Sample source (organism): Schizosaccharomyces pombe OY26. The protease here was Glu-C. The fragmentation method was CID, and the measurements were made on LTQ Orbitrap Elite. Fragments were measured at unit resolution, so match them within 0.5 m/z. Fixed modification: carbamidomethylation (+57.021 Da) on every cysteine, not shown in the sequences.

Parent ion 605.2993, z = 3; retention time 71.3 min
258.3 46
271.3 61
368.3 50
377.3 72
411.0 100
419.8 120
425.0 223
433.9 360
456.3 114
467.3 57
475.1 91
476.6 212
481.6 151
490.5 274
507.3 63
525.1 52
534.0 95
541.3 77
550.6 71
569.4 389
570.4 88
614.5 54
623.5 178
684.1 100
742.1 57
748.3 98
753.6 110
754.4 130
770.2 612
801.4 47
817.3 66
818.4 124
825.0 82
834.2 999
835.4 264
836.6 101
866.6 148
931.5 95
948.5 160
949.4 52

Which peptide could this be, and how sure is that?
GNRQIPSILSYHGDQE - 0.99

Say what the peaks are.
y2-H2O (258.3), b7²⁺ (377.3), b8-H2O²⁺ (425.0), b8²⁺ (433.9), b4 (456.3), b9-H2O²⁺ (481.6), b9²⁺ (490.5), b10-H2O²⁺ (525.1), b10²⁺ (534.0), a5 (541.3), b5 (569.4), b5 M+1 (570.4), y11-H2O²⁺ (614.5), y11²⁺ (623.5), b12²⁺ (684.1), y6 (748.3), b7 (753.6), b14²⁺ (770.2), y7-H2O (817.3), y7-NH3 (818.4), b15-H2O²⁺ (825.0), b15²⁺ (834.2), y7 (835.4), y7 M+1 (836.6), b8 (866.6), y8-NH3 (931.5), y8 (948.5), y8 M+1 (949.4)

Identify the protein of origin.
Heat shock protein 70 homolog C57A7.12 (SPAC57A7.12, P87142), residues 54 to 69; the same sequence is also encoded elsewhere (other genes: 1).

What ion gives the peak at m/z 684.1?
m/z: 684.1 | Ion: b12²⁺ | Description: the first 12 residues (GNRQIPSILSYH), charge 2+

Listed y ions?
y6, y7, y8 and y11.

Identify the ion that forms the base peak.
Ion b15²⁺ is the peak at m/z 834.2: the first 15 residues (GNRQIPSILSYHGDQ), charge 2+.